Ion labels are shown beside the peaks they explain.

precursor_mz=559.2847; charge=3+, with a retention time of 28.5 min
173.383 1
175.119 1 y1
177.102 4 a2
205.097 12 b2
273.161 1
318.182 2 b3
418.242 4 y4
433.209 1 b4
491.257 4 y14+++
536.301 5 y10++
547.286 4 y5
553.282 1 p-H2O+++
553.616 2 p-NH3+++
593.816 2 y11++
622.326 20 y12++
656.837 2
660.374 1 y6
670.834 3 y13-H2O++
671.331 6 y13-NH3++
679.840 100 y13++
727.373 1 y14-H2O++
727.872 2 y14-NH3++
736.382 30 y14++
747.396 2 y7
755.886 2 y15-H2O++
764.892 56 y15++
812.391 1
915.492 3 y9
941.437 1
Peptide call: FGLN[+0.9840]GDRPASLEATAR (0.99)
Mods: deamidation on N4
Molecular formula: C71H114N22O25
Error: -0.2 ppm
Intensity explained: 97%
Cleavages seen: 12 of 15
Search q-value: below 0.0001
Protein match: RNA polymerase sigma factor SigA (sigA, A0A0D8FTL8)
Protein positions: 257-272
Protein's organism: Ferrimicrobium acidiphilum
Precursor neutral mass: 1674.832 Da
Stretches of unproven order: P8-A9, A13-A15

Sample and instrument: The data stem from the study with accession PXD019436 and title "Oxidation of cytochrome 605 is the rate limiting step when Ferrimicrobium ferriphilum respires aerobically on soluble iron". Sample: Ferrimicrobium acidiphilum DSM 19497. The sample: strain: DSM 19497; material: cells. Digested with trypsin. Run on Orbitrap Fusion, fragmented with HCD.